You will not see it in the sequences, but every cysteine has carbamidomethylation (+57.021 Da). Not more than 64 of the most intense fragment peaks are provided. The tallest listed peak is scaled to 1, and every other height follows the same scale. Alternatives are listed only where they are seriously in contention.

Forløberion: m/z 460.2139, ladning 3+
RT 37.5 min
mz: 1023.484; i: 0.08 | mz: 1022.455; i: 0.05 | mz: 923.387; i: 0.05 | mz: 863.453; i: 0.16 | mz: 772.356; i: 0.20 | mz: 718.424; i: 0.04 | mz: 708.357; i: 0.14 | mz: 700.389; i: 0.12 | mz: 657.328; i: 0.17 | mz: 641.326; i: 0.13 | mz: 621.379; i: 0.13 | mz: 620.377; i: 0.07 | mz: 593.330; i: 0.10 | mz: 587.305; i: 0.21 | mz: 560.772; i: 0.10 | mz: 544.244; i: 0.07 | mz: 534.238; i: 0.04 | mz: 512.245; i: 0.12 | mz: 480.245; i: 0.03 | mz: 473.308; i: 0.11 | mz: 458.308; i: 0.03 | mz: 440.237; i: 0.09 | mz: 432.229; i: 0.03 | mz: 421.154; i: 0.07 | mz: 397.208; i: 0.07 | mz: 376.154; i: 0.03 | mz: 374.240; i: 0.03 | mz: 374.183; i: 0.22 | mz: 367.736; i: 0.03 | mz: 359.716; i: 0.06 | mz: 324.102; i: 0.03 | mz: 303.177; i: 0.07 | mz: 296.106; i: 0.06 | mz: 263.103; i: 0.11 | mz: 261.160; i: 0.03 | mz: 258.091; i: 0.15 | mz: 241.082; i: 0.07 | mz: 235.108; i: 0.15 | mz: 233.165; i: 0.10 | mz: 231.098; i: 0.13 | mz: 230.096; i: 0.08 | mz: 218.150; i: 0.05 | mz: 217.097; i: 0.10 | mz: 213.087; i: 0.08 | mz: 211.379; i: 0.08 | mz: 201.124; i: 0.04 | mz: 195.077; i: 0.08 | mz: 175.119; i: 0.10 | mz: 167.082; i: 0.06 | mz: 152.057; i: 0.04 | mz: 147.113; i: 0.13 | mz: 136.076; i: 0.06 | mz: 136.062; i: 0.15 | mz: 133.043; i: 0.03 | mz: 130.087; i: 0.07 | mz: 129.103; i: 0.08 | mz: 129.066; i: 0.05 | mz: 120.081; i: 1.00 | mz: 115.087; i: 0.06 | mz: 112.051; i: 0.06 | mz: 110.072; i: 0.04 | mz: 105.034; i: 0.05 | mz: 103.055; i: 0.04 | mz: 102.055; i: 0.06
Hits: {"EEPCYIFHQR": "99%"}
Mods: only the fixed ones | Formula: C61H87N17O18S | Theoretical neutral mass: 1377.6136 Da | Intensity explained: 45% | Cleavages seen: 8 of 9 | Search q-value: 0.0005 | Source protein: Large ribosomal subunit protein mL37 (Mrpl37, Q921S7) | Position in protein: 101-110 | Organism: Mus musculus | Stretches of unproven order: none
Peak annotations:
mz: 1023.484; i: 0.08; ann: y7 | mz: 1022.455; i: 0.05; ann: unassigned | mz: 923.387; i: 0.05; ann: unassigned | mz: 863.453; i: 0.16; ann: y6 | mz: 772.356; i: 0.20; ann: unassigned | mz: 718.424; i: 0.04; ann: unassigned | mz: 708.357; i: 0.14; ann: unassigned | mz: 700.389; i: 0.12; ann: y5 | mz: 657.328; i: 0.17; ann: unassigned | mz: 641.326; i: 0.13; ann: unassigned | mz: 621.379; i: 0.13; ann: unassigned | mz: 620.377; i: 0.07; ann: unassigned | mz: 593.330; i: 0.10; ann: unassigned | mz: 587.305; i: 0.21; ann: y4 | mz: 560.772; i: 0.10; ann: y8(2+) | mz: 544.244; i: 0.07; ann: unassigned | mz: 534.238; i: 0.04; ann: internal PCYI | mz: 512.245; i: 0.12; ann: y7(2+) | mz: 480.245; i: 0.03; ann: unassigned | mz: 473.308; i: 0.11; ann: unassigned | mz: 458.308; i: 0.03; ann: unassigned | mz: 440.237; i: 0.09; ann: y3 | mz: 432.229; i: 0.03; ann: y6(2+) | mz: 421.154; i: 0.07; ann: internal PCY | mz: 397.208; i: 0.07; ann: unassigned | mz: 376.154; i: 0.03; ann: unassigned | mz: 374.240; i: 0.03; ann: unassigned | mz: 374.183; i: 0.22; ann: y8(3+) | mz: 367.736; i: 0.03; ann: unassigned | mz: 359.716; i: 0.06; ann: unassigned | mz: 324.102; i: 0.03; ann: unassigned | mz: 303.177; i: 0.07; ann: y2 | mz: 296.106; i: 0.06; ann: unassigned | mz: 263.103; i: 0.11; ann: unassigned | mz: 261.160; i: 0.03; ann: unassigned | mz: 258.091; i: 0.15; ann: unassigned | mz: 241.082; i: 0.07; ann: b2-18 | mz: 235.108; i: 0.15; ann: unassigned | mz: 233.165; i: 0.10; ann: unassigned | mz: 231.098; i: 0.13; ann: a2 | mz: 230.096; i: 0.08; ann: unassigned | mz: 218.150; i: 0.05; ann: unassigned | mz: 217.097; i: 0.10; ann: unassigned | mz: 213.087; i: 0.08; ann: unassigned | mz: 211.379; i: 0.08; ann: unassigned | mz: 201.124; i: 0.04; ann: unassigned | mz: 195.077; i: 0.08; ann: unassigned | mz: 175.119; i: 0.10; ann: y1 | mz: 167.082; i: 0.06; ann: unassigned | mz: 152.057; i: 0.04; ann: unassigned | mz: 147.113; i: 0.13; ann: unassigned | mz: 136.076; i: 0.06; ann: imm(Y) | mz: 136.062; i: 0.15; ann: unassigned | mz: 133.043; i: 0.03; ann: imm(C(cam)) | mz: 130.087; i: 0.07; ann: unassigned | mz: 129.103; i: 0.08; ann: unassigned | mz: 129.066; i: 0.05; ann: unassigned | mz: 120.081; i: 1.00; ann: imm(F) | mz: 115.087; i: 0.06; ann: unassigned | mz: 112.051; i: 0.06; ann: unassigned | mz: 110.072; i: 0.04; ann: imm(H) | mz: 105.034; i: 0.05; ann: unassigned | mz: 103.055; i: 0.04; ann: unassigned | mz: 102.055; i: 0.06; ann: a1

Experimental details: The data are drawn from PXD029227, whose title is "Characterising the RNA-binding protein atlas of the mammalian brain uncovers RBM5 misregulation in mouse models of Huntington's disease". This one is from Mus musculus. The sample: material: brain hemisphere dissociated cells; genotype: wild type (R6/2 littermate); treatment: UV cross-linked (254 nm); extract: oligo(dT) pull-down of RNA-bound peptides; method: Q Exactive HF, C18 nanoLC, DDA. Protease: trypsin. MS2 fragmentation method: HCD.